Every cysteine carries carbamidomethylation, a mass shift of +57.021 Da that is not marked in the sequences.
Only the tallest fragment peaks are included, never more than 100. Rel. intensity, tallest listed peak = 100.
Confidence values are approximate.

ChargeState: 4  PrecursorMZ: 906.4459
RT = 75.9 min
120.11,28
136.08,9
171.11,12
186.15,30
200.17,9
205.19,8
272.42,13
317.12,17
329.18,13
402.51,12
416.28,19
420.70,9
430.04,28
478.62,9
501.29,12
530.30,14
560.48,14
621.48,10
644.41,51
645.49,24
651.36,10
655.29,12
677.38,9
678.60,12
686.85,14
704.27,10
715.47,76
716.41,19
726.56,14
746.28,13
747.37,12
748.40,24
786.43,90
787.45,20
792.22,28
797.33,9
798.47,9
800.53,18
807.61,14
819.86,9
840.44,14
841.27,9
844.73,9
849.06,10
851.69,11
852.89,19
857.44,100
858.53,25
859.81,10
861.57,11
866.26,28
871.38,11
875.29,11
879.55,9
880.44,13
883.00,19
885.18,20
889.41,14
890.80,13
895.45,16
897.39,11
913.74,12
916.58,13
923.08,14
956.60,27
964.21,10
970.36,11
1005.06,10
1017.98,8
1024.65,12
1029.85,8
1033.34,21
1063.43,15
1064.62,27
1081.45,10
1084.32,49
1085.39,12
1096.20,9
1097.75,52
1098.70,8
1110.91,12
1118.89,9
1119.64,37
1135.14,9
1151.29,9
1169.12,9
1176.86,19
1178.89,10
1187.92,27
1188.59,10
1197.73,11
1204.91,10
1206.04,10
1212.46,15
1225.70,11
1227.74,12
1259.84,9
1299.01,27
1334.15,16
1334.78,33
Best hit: GQMLPFEPMDHRPLLGSTGEPTFGAVAAANNSGPR - 0.99
Molecular formula: C157H244N46O49S2 | Calculated mass: 3621.7457 Da | Bonds covered: 11 of 34 | Measured neutral mass: 3621.754 Da
Interpreted peaks: 857.44 y9; 786.43 y8; 715.47 y7; 1097.75 b20^2+; 644.41 y6; 186.15 b2; 120.11 immonium F; 956.60 y10; 858.53 y9 iso1; 645.49 y6 iso1; 787.45 y8 iso1; 716.41 y7 iso1; 416.28 y4; 317.12 b3; 1334.15 b25^2+; 530.30 y5; 840.44 y9-17; 329.18 y3; 841.27 y9-17 iso1

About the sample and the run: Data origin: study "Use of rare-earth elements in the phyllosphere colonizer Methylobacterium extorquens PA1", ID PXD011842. Derived from Methylorubrum extorquens PA1. The sample: strain: PA1; material: bacterial cells. Protease: trypsin. How were the spectra acquired? On Orbitrap Fusion, using HCD. Fragment masses are of low resolution, good to about 0.5 m/z.